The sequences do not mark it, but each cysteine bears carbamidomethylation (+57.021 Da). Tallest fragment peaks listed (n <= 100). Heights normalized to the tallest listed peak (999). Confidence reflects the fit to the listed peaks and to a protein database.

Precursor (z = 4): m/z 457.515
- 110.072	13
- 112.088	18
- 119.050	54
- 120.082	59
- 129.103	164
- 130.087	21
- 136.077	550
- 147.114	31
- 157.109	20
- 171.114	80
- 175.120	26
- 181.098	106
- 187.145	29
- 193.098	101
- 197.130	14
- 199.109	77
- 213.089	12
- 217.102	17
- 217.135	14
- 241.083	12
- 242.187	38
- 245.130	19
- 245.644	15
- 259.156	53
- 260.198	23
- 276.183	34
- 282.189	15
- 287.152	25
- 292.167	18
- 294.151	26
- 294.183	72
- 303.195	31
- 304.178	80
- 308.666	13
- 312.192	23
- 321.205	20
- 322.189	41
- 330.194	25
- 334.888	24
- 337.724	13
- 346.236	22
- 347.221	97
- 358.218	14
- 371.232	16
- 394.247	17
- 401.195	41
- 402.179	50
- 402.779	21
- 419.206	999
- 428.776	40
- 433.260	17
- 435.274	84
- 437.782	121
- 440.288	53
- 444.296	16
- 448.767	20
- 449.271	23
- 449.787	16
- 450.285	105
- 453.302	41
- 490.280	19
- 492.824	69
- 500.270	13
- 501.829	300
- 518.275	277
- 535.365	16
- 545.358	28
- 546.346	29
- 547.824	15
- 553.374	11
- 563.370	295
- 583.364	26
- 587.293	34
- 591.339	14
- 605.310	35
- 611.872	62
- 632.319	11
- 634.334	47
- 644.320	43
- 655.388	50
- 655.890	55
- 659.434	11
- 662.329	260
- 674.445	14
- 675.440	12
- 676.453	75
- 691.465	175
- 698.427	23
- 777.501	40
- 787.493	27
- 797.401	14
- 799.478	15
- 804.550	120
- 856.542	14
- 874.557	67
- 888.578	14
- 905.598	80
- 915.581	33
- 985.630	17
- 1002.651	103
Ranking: {"RFDVSGYPTLKIFRK": "99%"}
Chemical formula: C86H135N23O21
Monoisotopic mass: 1826.0203 Da
Matched intensity: 78%
Protein: Protein disulfide-isomerase A4 (PDIA4, P13667)
Residues: 246-260
Taxon: Homo sapiens
Neutral mass: 1826.031 Da
Peak labels: 147.114 y1+, 450.285 y3+, 563.370 y4+, 282.189 y4++, 691.465 y5+, 346.236 y5++, 804.550 y6+, 402.779 y6++, 905.598 y7+, 453.302 y7++, 1002.651 y8+, 501.829 y8++, 334.888 y8+++, 583.364 y9++, 611.872 y10++, 655.388 y11++, 304.178 b2+, 419.206 b3+, 518.275 b4+, 605.310 b5+, 662.329 b6+, 129.103 y1-H2O+, 130.087 y1-NH3+, 433.260 y3-NH3+, 217.135 y3-NH3++, 545.358 y4-H2O+, 546.346 y4-NH3+, 674.445 y5-NH3+, 337.724 y5-NH3++, 888.578 y7-NH3+, 444.296 y7-H2O++, 985.630 y8-NH3+, 492.824 y8-H2O++, 287.152 b2-NH3+, 401.195 b3-H2O+, 402.179 b3-NH3+, 587.293 b5-H2O+, 294.151 b5-H2O++, 644.320 b6-H2O+, 276.183 a2+, 490.280 a4+, 634.334 a6+, 171.114 int PT-CO, 181.098 int PT-H2O, 199.109 int PT, 242.187 int LK, 294.183 int PTL-H2O, 312.192 int PTL, 440.288 int PTLK, 553.374 int PTLKI, 112.088 imm R-NH3, 120.082 imm F, 136.077 imm Y, 655.890 y11++ isotope

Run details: The sample was taken from Homo sapiens. Enzymatic digestion was performed using trypsin. The experiment used HCD for fragmentation.